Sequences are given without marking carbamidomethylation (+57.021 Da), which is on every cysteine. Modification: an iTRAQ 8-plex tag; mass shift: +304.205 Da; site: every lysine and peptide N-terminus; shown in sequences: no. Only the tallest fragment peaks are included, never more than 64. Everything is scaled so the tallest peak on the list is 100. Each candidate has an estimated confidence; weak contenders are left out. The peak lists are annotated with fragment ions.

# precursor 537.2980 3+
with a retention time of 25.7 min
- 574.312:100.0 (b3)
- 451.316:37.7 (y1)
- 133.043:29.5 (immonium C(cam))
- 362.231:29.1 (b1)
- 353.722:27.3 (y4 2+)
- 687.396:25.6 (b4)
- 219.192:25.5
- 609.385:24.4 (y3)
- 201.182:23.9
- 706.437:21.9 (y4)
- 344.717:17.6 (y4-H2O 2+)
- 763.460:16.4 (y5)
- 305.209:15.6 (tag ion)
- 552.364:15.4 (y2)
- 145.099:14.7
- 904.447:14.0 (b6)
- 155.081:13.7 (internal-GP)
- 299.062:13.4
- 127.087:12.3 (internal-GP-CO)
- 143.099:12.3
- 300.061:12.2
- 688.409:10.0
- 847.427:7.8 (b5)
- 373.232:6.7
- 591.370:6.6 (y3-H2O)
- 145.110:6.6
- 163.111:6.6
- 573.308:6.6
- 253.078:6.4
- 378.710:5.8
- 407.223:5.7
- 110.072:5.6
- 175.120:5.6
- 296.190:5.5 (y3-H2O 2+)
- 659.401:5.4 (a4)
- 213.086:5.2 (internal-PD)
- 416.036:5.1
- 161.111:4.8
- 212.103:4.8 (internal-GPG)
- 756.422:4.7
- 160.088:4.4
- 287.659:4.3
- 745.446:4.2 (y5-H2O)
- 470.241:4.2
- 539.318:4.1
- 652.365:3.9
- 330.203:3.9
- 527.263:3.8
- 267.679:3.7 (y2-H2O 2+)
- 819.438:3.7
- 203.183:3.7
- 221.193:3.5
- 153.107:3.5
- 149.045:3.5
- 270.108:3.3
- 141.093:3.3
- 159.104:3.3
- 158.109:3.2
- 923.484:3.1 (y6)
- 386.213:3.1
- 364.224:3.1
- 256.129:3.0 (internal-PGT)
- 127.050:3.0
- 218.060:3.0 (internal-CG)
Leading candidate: GPDICGPGTK
Match probability: 99%
Mods: only the fixed ones; Elemental formula: C55[13C]14H116N18[15N]2O21S; Precursor error: -2.1 ppm; Bonds covered: 8 of 9; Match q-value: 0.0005; Neutral mass: 1608.872 Da

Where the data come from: The biological material was derived from Penaeus vannamei. Sample conditions: material: hepatopancreas; treatment: white spot syndrome virus infection; time: 12 h post infection. For digestion, trypsin was used. Instrument | Q Exactive HF.